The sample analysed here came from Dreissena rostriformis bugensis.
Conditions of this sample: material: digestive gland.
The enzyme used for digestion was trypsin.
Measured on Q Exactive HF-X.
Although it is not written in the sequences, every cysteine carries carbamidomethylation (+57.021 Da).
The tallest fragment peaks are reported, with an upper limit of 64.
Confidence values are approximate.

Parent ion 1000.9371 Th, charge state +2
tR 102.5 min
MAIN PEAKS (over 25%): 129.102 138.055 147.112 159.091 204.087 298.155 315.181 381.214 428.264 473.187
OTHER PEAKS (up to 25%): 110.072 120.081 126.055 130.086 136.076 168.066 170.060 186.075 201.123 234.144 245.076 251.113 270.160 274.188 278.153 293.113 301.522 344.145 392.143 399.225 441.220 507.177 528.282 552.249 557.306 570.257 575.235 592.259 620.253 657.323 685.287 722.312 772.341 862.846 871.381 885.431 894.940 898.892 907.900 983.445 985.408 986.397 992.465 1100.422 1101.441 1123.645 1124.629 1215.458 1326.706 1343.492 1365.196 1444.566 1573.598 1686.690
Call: WKLETQDDNWDEYMK
Conf.: 0.99
Not ruled out: none close
Residues whose order the peaks leave open: T5-Q6, N9-W10
What each peak is: 129.10 y1-H2O | 130.09 y1-NH3 | 136.08 imm. Y | 147.11 y1 | 159.09 imm. W | 245.08 internal DE | 278.15 y2 | 293.11 internal EY | 298.16 b2-NH3 | 315.18 b2 | 428.26 b3 | 441.22 y3 | 552.25 y4-H2O | 557.31 b4 | 570.26 y4 | 685.29 y5 | 898.89 y14-H2O^2 | 907.90 y14^2 | 985.41 y7 | 1100.42 y8 | 1215.46 y9 | 1444.57 y11 | 1573.60 y12 | 1686.69 y13